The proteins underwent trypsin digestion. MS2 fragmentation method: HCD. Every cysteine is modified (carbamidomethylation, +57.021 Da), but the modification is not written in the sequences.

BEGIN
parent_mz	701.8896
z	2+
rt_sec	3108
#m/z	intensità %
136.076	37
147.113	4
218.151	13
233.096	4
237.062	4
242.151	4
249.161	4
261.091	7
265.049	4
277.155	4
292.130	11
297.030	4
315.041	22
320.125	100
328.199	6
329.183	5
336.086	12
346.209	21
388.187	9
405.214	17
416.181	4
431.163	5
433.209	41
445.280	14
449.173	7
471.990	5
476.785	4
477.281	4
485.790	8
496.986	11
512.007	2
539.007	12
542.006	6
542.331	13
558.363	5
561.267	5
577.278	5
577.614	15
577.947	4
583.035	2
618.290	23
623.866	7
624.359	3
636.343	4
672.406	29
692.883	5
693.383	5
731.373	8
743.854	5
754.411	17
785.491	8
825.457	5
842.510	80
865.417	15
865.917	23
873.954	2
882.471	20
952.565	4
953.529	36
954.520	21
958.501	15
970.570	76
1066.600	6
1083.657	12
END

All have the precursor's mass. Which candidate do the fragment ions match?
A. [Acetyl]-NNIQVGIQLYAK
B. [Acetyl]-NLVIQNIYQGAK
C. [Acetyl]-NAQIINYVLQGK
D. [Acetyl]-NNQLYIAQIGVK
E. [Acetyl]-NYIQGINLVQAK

It is E, [Acetyl]-NYIQGINLVQAK. The counts of b and y ions that match are 3 for A, 3 for B, 4 for C, 2 for D and 19 for E.

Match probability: 99%
Matched peaks: Imm-Y at 136.076 | y1 at 147.113 | y2 at 218.151 | int. IQ at 242.151 | int. YI-CO at 249.161 | int. YI at 277.155 | a2 at 292.130 | b2 at 320.125 | y3-H2O at 328.199 | y3-NH3 at 329.183 | y3 at 346.209 | a3 at 405.214 | b3-NH3 at 416.181 | b3 at 433.209 | y4 at 445.280 | y9(2+) at 485.790 | y10(2+) at 542.331 | y5 at 558.363 | b4 at 561.267 | b5 at 618.290 | y11(2+) at 623.866 | y6 at 672.406 | precursor-H2O(2+) at 692.883 | precursor-NH3(2+) at 693.383 | b6 at 731.373 | y7 at 785.491 | y8 at 842.510 | b8 at 958.501 | y9 at 970.570 | y10 at 1083.657